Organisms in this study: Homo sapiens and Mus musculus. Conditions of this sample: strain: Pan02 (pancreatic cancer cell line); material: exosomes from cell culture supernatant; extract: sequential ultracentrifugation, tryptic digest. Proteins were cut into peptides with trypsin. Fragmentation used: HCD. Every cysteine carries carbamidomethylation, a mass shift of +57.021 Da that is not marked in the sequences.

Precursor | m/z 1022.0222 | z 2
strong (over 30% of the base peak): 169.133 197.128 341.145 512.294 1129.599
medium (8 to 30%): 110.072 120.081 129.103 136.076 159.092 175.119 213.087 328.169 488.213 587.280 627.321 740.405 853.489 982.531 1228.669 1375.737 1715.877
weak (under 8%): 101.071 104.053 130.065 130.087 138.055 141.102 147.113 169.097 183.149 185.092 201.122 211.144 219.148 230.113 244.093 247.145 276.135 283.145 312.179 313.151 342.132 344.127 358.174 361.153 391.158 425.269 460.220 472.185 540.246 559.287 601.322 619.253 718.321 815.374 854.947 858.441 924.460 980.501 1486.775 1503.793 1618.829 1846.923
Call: PVMPDQFVFELLDSLHR
Estimated probability: 99%
PTMs: none; Error: +0.2 ppm; Matched intensity: 81%; Bond coverage: 14 of 16; Observed mass: 2042.030 Da
Peak labels:
b2: 197.13
a2: 169.13
y9: 1129.60
y4: 512.29
internal-PDQ: 341.15
y1: 175.12
F immonium: 120.08
y14: 1715.88
y10: 1228.67
internal-PDQF: 488.21
y8: 982.53
y7: 853.49
y11: 1375.74
y6: 740.41
b3: 328.17
H immonium: 110.07
y5: 627.32
internal-PD: 213.09
internal-PDQFV: 587.28
M immonium: 104.05
Q immonium: 101.07
y2: 312.18
y12: 1503.79
internal-MPD: 344.13
internal-MPDQ: 472.19
internal-QF: 276.14
y14++: 858.44
internal-DQ: 244.09
internal-PD-CO: 185.09
y13: 1618.83
b7: 815.37
b5: 540.25
y12-NH3: 1486.78
internal-SL: 201.12
internal-FV-CO: 219.15
internal-DQF: 391.16
internal-FV: 247.15
y15: 1846.92